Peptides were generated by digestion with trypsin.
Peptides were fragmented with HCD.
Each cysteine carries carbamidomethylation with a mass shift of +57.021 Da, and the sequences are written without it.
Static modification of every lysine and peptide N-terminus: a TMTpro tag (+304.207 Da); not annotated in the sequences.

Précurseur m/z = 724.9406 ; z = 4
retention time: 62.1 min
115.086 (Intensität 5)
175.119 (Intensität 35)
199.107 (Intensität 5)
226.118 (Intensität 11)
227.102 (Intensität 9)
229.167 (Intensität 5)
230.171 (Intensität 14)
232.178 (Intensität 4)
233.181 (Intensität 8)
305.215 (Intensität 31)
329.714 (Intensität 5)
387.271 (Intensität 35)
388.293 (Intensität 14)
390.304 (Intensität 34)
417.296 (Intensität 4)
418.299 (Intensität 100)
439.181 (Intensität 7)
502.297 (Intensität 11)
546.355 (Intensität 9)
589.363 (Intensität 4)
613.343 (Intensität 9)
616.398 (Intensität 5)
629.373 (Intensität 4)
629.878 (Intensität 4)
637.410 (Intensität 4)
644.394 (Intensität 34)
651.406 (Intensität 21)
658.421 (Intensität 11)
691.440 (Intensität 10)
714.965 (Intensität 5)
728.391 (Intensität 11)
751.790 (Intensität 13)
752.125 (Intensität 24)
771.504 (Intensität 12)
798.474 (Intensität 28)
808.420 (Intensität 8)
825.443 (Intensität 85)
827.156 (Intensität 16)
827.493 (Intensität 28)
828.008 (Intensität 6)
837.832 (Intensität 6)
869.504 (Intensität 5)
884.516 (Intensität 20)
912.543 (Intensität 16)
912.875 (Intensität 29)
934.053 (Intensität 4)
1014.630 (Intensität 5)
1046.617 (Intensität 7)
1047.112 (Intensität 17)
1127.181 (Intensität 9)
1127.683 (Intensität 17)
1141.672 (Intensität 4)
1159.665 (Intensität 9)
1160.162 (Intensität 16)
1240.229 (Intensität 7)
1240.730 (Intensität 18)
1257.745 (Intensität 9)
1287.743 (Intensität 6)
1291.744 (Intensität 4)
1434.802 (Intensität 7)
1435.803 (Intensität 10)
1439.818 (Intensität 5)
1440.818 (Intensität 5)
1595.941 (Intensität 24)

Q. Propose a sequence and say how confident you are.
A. IPEPQKPQLKPPEDIVR (0.99)

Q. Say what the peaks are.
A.
175.119 y1
387.271 y3
502.297 y4
728.391 y6
825.443 y7
1257.745 y8
629.373 y8^2
1595.941 y11
798.474 y11^2
1014.630 y12^2
1127.181 y14^2
751.790 y14^3
1240.229 y16^2
827.156 y16^3
418.299 b1
644.394 b3
869.504 b5
651.406 b6^2
691.440 b10^3
808.420 y7-NH3
1240.730 y8-NH3
390.304 a1
616.398 a3
199.107 internal-PE-CO
226.118 internal-PQ
227.102 internal-PE
439.181 internal-PPED
658.421 internal-PQK
771.504 internal-KPQL
884.516 internal-PEPQK
305.215 tag ion
629.878 y8^2 13C
752.125 y14^3 13C
827.493 y16^3 13C
1127.683 y14^2 13C

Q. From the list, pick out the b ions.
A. b1, b3, b5, b6 and b10.

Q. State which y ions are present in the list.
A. y1, y3, y4, y6, y7, y8, y11, y12, y14 and y16.

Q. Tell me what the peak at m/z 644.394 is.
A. m/z 644.394, ion b3, the first 3 residues (IPE), charge 1+.